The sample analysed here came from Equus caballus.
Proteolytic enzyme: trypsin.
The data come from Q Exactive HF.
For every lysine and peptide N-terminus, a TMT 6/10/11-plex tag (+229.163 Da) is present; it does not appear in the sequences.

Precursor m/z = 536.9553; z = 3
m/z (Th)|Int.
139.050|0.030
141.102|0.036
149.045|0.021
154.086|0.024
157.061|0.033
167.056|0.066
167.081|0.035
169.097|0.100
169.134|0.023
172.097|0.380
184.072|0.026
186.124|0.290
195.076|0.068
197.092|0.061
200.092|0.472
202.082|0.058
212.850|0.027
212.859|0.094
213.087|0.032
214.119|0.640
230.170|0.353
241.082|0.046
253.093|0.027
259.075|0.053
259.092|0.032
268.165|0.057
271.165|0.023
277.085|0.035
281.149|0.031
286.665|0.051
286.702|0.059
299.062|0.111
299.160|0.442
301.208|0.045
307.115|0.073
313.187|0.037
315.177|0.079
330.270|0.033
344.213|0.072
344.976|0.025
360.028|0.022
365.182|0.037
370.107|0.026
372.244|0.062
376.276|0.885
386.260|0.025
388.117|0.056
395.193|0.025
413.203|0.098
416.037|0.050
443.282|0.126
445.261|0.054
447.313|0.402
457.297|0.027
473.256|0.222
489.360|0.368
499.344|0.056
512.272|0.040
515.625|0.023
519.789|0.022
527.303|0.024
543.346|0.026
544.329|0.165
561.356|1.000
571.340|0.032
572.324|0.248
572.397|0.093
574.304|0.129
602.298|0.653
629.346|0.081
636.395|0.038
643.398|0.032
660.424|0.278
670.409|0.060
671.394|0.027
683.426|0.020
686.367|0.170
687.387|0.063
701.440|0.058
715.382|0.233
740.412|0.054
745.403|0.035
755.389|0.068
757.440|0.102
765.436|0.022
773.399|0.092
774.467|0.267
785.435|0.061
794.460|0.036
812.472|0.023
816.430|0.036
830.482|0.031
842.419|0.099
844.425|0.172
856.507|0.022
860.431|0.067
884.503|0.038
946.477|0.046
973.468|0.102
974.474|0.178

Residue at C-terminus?
Lysine, i.e. K.

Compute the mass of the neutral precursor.
(m/z − 1.00728) × 3 = 1607.844 Da.

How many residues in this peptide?
Peptide length = 9 residues.

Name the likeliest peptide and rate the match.
NEEIEEM[+15.9949]LK
Posterior probability: 99%
Other contenders: none

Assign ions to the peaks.
230.170	cleaved tag
344.213	b1
376.276	y1
445.261	a2
473.256	b2
489.360	y2
515.625	p-CH4SO+++
572.397	y3-CH4SO
574.304	a3
602.298	b3
636.395	y3
687.387	a4
701.440	y4-CH4SO
715.382	b4
765.436	y4
816.430	a5
830.482	y5-CH4SO
844.425	b5
973.468	b6